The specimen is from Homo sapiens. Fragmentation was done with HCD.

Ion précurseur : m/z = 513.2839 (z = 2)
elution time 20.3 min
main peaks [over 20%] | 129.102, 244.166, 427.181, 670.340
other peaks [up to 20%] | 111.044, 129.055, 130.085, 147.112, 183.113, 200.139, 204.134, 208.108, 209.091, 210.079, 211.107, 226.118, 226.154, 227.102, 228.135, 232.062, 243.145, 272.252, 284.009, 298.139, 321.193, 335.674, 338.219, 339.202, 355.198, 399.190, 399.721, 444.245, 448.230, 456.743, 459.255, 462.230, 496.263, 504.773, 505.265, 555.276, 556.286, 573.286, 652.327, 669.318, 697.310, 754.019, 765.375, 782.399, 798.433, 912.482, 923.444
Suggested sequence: LNKPEAEPK 99%
Modified residues: none; Molecular formula: C45H76N12O15; Calculated monoisotopic mass: 1024.5553 Da; Source protein: Serine-threonine kinase receptor-associated protein (STRAP, Q9Y3F4); Position in protein: 129-137; Measured neutral mass: 1024.553 Da; Order not fixed by the main ion series: A6-E7
Fragment matches: 129.102: y1-H2O | 130.085: y1-NH3 | 147.112: y1 | 200.139: a2 | 209.091: internal-PE-H2O | 211.107: b2-NH3 | 226.154: y2-H2O | 227.102: internal-PE | 228.135: b2 | 243.145: internal-NK | 244.166: y2 | 298.139: internal-PEA | 335.674: y6++ | 338.219: b3-H2O | 339.202: b3-NH3 | 355.198: y3-H2O | 399.721: y7++ | 427.181: internal-PEAE | 444.245: y4 | 448.230: y8-NH3++ | 456.743: y8++ | 504.773: precursor-NH3++ | 555.276: y5-H2O | 573.286: y5 | 652.327: y6-H2O | 670.340: y6 | 765.375: b7-NH3 | 782.399: b7 | 798.433: y7 | 912.482: y8